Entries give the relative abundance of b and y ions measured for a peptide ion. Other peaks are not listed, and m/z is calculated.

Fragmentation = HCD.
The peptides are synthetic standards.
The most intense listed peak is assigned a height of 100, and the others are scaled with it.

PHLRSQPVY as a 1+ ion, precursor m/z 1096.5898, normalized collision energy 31
<pre>
- 235.119/100 (b2)
- 348.203/23 (b3)
- 378.202/19 (y3)
- 504.304/74 (b4)
- 591.336/51 (b5)
- 719.395/62 (b6)
- 749.394/20 (y6)
- 862.478/30 (y7)
- 915.516/43 (b8)
- 999.537/17 (y8)
</pre>

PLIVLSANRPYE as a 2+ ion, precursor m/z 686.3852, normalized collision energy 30
<pre>
- 148.060/3 (y1)
- 211.144/100 (b2)
- 324.228/64 (b3)
- 408.177/6 (y3)
- 423.297/33 (b4)
- 482.801/2 (b9²⁺)
- 536.381/6 (b5)
- 564.278/2 (y4)
- 612.859/1 (b11²⁺)
- 623.413/2 (b6)
- 678.321/7 (y5)
- 749.358/12 (y6)
- 836.390/44 (y7)
- 949.474/39 (y8)
- 964.594/3 (b9)
- 1048.542/37 (y9)
- 1161.626/24 (y10)
- 1274.710/4 (y11)
</pre>

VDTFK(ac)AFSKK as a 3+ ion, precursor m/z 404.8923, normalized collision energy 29
<pre>
- 147.113/23 (y1)
- 215.103/31 (b2)
- 255.158/1 (y4²⁺)
- 275.208/14 (y2)
- 316.150/7 (b3)
- 362.240/31 (y3)
- 375.729/22 (y6²⁺)
- 449.263/65 (y7²⁺)
- 499.787/48 (y8²⁺)
- 509.308/44 (y4)
- 557.301/69 (y9²⁺)
- 580.345/100 (y5)
- 750.451/100 (y6)
- 897.519/46 (y7)
</pre>

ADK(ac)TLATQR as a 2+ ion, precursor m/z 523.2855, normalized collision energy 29
<pre>
- 175.119/8 (y1)
- 187.071/8 (b2)
- 303.178/8 (y2)
- 357.177/42 (b3)
- 404.225/29 (y3)
- 430.253/28 (y7²⁺)
- 458.225/14 (b4)
- 475.262/67 (y4)
- 487.767/4 (y8²⁺)
- 571.309/5 (b5)
- 588.346/73 (y5)
- 642.346/2 (b6)
- 689.394/100 (y6)
- 859.500/15 (y7)
- 974.527/2 (y8)
</pre>

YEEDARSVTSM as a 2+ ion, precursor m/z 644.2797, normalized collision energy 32
<pre>
- 150.058/46 (y1)
- 237.090/62 (y2)
- 293.113/69 (b2)
- 338.138/10 (y3)
- 422.156/4 (b3)
- 426.180/3 (b7²⁺)
- 526.238/2 (b9²⁺)
- 537.183/3 (b4)
- 680.340/8 (y6)
- 751.377/47 (y7)
- 764.321/6 (b6)
- 851.353/11 (b7)
- 866.404/35 (y8)
- 950.421/23 (b8)
- 995.446/100 (y9)
- 1051.469/27 (b9)
- 1124.489/29 (y10)
- 1138.501/10 (b10)
</pre>